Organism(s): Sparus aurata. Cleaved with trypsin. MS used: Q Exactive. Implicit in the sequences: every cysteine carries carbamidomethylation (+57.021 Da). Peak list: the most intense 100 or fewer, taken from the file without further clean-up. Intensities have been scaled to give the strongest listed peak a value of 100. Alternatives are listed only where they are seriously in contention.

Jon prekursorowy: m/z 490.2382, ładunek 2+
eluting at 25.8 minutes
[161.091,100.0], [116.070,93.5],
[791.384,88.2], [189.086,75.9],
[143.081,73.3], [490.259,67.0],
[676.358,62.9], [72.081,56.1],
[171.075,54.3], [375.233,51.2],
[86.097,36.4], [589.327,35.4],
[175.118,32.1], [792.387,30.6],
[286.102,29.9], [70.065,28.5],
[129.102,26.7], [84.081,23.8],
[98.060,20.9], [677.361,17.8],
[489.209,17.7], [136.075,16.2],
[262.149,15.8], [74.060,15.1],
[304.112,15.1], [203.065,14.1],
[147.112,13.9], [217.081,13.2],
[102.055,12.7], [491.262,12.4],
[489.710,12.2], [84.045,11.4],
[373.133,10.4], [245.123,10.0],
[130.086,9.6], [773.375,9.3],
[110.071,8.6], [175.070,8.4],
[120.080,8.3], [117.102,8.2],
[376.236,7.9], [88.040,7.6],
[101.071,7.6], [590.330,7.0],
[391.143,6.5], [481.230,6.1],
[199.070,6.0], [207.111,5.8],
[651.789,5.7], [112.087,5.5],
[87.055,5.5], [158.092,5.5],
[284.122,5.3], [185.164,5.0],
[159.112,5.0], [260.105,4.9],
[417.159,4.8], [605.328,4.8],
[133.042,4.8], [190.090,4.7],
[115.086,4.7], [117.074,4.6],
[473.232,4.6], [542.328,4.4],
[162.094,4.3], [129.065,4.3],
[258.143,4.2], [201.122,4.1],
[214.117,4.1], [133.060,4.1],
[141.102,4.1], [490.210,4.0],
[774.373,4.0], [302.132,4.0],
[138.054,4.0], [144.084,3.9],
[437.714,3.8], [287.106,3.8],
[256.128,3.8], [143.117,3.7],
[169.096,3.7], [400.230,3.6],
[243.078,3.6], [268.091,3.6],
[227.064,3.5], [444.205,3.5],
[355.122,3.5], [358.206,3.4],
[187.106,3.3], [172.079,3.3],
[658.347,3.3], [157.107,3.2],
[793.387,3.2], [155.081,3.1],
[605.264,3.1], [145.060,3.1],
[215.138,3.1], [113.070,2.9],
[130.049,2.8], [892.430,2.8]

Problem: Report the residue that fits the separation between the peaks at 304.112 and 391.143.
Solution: For a gap of 87.031, the match is serine (S), with residue mass 87.032.

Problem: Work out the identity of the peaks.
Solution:
175.118  y(1)
262.149  y(2)
375.233  y(3)
589.327  y(5)
676.358  y(6)
791.384  y(7)
892.430  y(8)
189.086  b(2)
304.112  b(3)
391.143  b(4)
157.107  y(1)-H2O
158.092  y(1)-NH3
245.123  y(2)-NH3
358.206  y(3)-NH3
473.232  y(4)-NH3
658.347  y(6)-H2O
773.375  y(7)-H2O
437.714  y(8)-H2O 2+
171.075  b(2)-H2O
286.102  b(3)-H2O
373.133  b(4)-H2O
161.091  a(2)
481.230  precursor-H2O 2+
159.112  SV-CO internal
169.096  SV-H2O internal
175.070  DS-CO internal
187.106  SV internal
199.070  TD-H2O internal
201.122  LS internal
203.065  DS internal
217.081  TD internal
284.122  DSV-H2O internal
302.132  DSV internal
417.159  DSVD internal
72.081  Imm-V
74.060  Imm-T
86.097  Imm-L/I
88.040  Imm-D
112.087  Imm-R-NH3
162.094  a(2) isotope
172.079  b(2)-H2O isotope
190.090  b(2) isotope
287.106  b(3)-H2O isotope
376.236  y(3) isotope
590.330  y(5) isotope
677.361  y(6) isotope
774.373  y(7)-H2O isotope
792.387  y(7) isotope
793.387  y(7) 2nd isotope

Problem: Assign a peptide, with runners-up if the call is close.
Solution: STDSVDLSR (prob. 99%)

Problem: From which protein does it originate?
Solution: Keratin 99 (LOC115581206, A0A671TU92), residues 326 to 334.

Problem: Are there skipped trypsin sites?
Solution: No missed sites.

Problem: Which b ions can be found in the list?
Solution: b2, b3 and b4.